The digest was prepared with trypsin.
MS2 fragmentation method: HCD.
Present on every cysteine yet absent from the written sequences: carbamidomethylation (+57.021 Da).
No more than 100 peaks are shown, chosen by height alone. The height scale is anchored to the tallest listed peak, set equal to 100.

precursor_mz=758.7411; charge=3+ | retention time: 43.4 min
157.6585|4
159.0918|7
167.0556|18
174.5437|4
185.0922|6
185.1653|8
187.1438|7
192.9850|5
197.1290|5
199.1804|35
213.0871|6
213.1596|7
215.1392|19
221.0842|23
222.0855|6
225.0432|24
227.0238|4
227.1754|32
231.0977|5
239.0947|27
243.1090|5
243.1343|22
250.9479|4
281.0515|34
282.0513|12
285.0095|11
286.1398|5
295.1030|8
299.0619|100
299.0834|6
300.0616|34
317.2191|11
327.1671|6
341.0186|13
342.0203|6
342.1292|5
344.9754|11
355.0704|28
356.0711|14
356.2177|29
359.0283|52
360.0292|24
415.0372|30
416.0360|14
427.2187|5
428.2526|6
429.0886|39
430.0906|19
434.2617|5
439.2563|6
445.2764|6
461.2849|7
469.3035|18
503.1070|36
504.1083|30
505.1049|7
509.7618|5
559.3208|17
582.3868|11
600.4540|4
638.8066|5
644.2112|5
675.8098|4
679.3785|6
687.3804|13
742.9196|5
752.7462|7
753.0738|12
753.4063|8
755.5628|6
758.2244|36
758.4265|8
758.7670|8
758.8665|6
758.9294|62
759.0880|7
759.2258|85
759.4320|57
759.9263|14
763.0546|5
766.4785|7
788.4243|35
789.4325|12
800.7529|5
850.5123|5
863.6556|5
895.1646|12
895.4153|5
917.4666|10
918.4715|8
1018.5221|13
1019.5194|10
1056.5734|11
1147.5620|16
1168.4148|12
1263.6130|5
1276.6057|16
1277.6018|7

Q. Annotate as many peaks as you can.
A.
* 199.1804 = a2
* 227.1754 = b2
* 317.2191 = y3
* 356.2177 = b3
* 428.2526 = y4-NH3
* 445.2764 = y4
* 469.3035 = b4
* 509.7618 = y9^2
* 559.3208 = y5
* 582.3868 = b5
* 638.8066 = y11^2
* 687.3804 = y6
* 752.7462 = p-H2O^3
* 753.0738 = p-NH3^3
* 753.4063 = p-NH3^3 13C
* 766.4785 = b7-H2O
* 788.4243 = y7
* 789.4325 = y7 13C
* 917.4666 = y8
* 918.4715 = y8 13C
* 1018.5221 = y9
* 1019.5194 = y9 13C
* 1147.5620 = y10
* 1276.6057 = y11
* 1277.6018 = y11 13C

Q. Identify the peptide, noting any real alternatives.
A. LLEIITTTIEETETQNQGIK
Reliability: 0.99
Other possibilities: none in contention

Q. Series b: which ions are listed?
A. b2, b3, b4 and b5.

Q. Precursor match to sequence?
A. Since the calculated m/z is 758.7407, the error works out to +0.5 ppm.

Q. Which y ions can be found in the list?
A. y3, y4, y5, y6, y7, y8, y9, y10 and y11.